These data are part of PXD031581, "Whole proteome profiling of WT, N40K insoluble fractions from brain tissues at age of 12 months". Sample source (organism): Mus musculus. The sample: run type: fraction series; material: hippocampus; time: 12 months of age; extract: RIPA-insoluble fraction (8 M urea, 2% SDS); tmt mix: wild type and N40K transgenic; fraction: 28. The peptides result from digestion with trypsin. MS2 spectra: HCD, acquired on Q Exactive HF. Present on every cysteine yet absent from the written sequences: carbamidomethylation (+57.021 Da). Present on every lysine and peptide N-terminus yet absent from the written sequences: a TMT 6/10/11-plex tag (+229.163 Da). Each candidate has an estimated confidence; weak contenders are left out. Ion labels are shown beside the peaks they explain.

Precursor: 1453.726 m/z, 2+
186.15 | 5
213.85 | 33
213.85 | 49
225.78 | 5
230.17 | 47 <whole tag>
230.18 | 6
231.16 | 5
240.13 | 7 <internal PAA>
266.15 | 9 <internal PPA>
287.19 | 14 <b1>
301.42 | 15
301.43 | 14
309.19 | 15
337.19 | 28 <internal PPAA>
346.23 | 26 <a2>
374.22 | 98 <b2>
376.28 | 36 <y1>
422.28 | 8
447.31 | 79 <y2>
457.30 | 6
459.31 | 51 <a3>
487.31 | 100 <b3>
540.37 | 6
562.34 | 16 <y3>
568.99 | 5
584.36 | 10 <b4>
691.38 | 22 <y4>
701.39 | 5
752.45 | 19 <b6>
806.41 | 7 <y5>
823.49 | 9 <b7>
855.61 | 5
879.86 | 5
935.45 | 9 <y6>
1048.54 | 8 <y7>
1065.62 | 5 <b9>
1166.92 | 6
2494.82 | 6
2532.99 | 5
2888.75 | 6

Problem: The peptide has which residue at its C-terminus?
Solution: It is lysine (K).

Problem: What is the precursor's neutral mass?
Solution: 2905.437 Da, obtained as 2 × (m/z − 1.00728).

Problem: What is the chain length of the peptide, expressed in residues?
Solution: It contains 24 residues.

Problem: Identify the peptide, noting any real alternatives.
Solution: GSLPPAALESSDSTNTTIEDEDAK (99%)

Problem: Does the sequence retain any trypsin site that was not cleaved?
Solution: Zero missed sites.

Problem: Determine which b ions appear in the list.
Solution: b1, b2, b3, b4, b6, b7 and b9.